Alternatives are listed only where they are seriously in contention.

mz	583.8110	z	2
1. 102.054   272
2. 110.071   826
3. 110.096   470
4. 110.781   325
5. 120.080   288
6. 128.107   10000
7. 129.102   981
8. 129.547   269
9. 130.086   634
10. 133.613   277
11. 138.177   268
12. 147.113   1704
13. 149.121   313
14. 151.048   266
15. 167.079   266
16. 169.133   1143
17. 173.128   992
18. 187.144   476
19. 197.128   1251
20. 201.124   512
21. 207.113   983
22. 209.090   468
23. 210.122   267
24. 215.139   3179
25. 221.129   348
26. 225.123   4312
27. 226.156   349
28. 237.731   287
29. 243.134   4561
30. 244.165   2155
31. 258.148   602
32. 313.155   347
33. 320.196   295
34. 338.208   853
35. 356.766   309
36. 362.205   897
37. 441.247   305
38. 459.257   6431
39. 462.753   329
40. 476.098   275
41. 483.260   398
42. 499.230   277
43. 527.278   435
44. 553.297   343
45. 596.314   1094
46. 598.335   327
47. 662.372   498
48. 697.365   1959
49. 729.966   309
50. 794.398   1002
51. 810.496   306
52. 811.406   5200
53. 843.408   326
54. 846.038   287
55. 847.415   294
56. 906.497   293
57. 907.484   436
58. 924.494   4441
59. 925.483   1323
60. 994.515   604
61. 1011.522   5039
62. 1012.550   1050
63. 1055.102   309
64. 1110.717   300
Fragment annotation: 128.107 = a1, 459.257 = y4, 811.406 = y7, 1011.522 = y9, 243.134 = b2, 924.494 = y8, 225.123 = b2-H2O, 215.139 = a2, 697.365 = y6, 147.113 = y1, 596.314 = y5, 173.128 = int SI-CO, 129.102 = y1-H2O, 362.205 = y3, 338.208 = b3-H2O, 110.071 = imm. H, 130.086 = y1-NH3, 258.148 = y2-NH3, 201.124 = int SI, 553.297 = b5-H2O, 462.753 = y8(2+), 441.247 = y4-H2O
Leading candidate: [Acetyl]-LSINTHPSQK [0.99]
Theoretical neutral mass: 1165.6091 Da | Error: -1.4 ppm | Bonds covered: 8 of 9 | Protein match: Complement C3 (C3, P01024) | Protein's organism: Homo sapiens | Precursor neutral mass: 1165.607 Da

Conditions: Species sampled: Homo sapiens. The peptides come from proteins digested with trypsin. Precursor fragmentation: HCD.